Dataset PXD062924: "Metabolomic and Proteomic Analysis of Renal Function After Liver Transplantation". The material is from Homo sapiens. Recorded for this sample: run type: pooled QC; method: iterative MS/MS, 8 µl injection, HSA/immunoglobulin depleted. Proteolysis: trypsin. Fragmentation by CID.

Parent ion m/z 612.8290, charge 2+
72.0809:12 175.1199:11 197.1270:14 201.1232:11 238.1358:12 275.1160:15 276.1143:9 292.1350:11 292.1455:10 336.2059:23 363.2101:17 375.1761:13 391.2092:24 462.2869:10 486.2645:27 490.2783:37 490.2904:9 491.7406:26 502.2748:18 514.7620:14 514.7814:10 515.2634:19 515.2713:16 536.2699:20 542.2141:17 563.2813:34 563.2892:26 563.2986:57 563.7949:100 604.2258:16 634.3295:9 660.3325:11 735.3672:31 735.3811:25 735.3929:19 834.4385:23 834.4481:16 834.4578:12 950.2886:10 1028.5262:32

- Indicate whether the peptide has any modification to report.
  Yes. Modification entry: carbamidomethylation on C10.

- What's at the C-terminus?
  Arginine [R].

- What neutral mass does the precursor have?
  The calculation (m/z − 1.00728) × 2 returns 1223.643 Da.

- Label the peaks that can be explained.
  175.1199 -> y1 | 634.3295 -> y5 | 735.3811 -> y6 | 834.4481 -> y7 | 486.2645 -> y8 2+ | 1028.5262 -> y9 | 514.7620 -> y9 2+ | 563.2986 -> y10 2+ | 197.1270 -> b2 | 391.2092 -> b4 | 490.2783 -> b5 | 72.0809 -> Imm-V

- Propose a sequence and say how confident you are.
  VPGHVTVSIC[Carbamidomethyl]R
Confidence: near certain

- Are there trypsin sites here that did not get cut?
  There are none.